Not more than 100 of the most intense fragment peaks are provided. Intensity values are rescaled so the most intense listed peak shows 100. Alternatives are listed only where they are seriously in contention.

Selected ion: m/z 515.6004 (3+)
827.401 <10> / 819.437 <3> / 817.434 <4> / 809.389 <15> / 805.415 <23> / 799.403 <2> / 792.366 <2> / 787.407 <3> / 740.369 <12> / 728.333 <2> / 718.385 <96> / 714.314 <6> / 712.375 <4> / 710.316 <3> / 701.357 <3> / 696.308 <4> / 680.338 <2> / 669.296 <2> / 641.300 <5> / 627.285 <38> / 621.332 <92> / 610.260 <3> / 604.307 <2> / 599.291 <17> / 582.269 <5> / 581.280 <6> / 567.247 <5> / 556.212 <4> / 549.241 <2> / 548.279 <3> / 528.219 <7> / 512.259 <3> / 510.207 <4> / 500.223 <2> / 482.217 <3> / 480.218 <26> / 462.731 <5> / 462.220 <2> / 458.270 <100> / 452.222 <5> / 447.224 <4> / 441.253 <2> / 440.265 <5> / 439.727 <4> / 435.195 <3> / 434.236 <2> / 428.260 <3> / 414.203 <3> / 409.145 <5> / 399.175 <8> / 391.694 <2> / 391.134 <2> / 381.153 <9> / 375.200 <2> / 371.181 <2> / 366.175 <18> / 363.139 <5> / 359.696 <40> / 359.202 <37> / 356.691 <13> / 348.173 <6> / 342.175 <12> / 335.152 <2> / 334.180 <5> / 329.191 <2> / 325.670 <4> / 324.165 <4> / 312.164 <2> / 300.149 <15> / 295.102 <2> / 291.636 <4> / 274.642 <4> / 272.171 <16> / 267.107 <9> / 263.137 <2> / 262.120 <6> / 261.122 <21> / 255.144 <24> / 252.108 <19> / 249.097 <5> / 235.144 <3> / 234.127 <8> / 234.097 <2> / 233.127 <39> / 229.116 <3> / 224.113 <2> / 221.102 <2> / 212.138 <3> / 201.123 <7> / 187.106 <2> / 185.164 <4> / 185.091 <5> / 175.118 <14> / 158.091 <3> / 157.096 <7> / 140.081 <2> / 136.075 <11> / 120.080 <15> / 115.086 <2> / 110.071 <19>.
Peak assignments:
- 110.071: H immonium
- 120.080: F immonium
- 136.075: Y immonium
- 157.096: int(SP-28)
- 158.091: y_1-17
- 175.118: y_1
- 185.091: int(SP)
- 187.106: int(VS)
- 201.123: a_2
- 224.113: int(HN-28)
- 229.116: b_2
- 233.127: int(PY-28)
- 235.144: int(YV-28)
- 249.097: int(EH-18)
- 252.108: int(HN)
- 255.144: y_2-17
- 261.122: int(PY)
- 262.120: int(NF)
- 263.137: int(YV)
- 267.107: int(EH)
- 272.171: y_2
- 342.175: y_3-17
- 359.202: y_3
- 359.696: y_6(2+)
- 366.175: b_3
- 375.200: int(NFL)
- 399.175: int(HNF)
- 414.203: b_7(2+)
- 447.224: int(SPYV)
- 452.222: a_4
- 458.270: y_4
- 462.731: b_8(2+)
- 480.218: b_4
- 512.259: int(HNFL)
- 528.219: int(EHNF)
- 599.291: a_5
- 604.307: y_5-17
- 610.260: b_5-17
- 621.332: y_5
- 627.285: b_5
- 701.357: y_6-17
- 712.375: a_6
- 718.385: y_6
- 740.369: b_6
- 787.407: y_7-18
- 799.403: a_7
- 805.415: y_7
- 809.389: b_7-18
- 827.401: b_7
Proposed peptides:
1. VEHNFLSPYVSPR (99%)
Modifications: none; Mass error: +0.7 ppm; Intensity explained: 81%; Bond coverage: 11 of 12; Stretches of unproven order: V1-E2

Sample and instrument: The analysed material came from Canis lupus familiaris. Experimental condition: strain: MDCK; material: cells; genotype: FLAG-tagged ASK1 stable expression with tetracycline-inducible Scrib shRNA; extract: biotin switch, anti-FLAG immunoprecipitation of ASK1, trypsin digest. Protein digestion was performed with trypsin. Mass spectrometer: Q Exactive.